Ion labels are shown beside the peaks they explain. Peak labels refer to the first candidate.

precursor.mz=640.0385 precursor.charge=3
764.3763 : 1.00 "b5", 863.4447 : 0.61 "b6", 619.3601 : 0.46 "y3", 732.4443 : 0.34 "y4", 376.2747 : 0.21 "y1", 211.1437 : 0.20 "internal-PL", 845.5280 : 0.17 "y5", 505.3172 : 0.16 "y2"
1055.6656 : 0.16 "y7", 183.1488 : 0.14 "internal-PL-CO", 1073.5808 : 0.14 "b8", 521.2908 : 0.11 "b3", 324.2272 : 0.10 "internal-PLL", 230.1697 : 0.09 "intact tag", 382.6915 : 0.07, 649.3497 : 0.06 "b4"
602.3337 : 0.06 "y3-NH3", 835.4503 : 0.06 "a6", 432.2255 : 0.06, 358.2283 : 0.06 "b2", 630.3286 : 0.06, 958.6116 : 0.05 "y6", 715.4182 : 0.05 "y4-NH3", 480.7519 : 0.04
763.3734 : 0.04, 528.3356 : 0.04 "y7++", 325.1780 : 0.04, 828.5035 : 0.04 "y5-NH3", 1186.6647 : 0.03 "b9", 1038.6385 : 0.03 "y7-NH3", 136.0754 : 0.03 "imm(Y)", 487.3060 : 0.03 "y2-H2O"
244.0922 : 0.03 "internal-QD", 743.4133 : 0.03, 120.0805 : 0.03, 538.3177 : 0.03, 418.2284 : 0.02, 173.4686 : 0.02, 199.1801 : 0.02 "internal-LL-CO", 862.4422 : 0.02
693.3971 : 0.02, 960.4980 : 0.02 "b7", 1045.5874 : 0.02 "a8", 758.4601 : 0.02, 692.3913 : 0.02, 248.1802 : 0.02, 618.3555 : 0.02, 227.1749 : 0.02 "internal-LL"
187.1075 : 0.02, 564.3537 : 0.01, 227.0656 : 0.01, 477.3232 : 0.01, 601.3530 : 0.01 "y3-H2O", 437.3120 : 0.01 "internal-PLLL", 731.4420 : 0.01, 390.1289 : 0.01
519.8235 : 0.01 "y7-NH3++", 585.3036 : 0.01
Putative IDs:
1) (tmt)-GAYQDVPLLLNEK(tmt) (99%)
PTMs: a TMT 6/10/11-plex tag on the N-terminus and a TMT 6/10/11-plex tag on K13
Elemental formula: C82[13C]8H146N18[15N]2O25
Share of listed intensity explained: 88%
Bonds covered: 11 of 12
Protein: L-lactate dehydrogenase (CTHT_0055530, G0SC13)
Position in protein: 285-297

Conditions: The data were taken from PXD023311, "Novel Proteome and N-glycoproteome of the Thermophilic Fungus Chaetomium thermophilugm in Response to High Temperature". The sample was taken from Thermochaetoides thermophila. Conditions of this sample: strain: CGMCC 3.17990; material: mycelium; medium: CCM medium; time: 3 days growth; temperature: 30, 50 and 55 °C mixed in one TMT set; fraction: 3. The protein sample was treated with trypsin for digestion. These are HCD spectra acquired on Q Exactive Plus.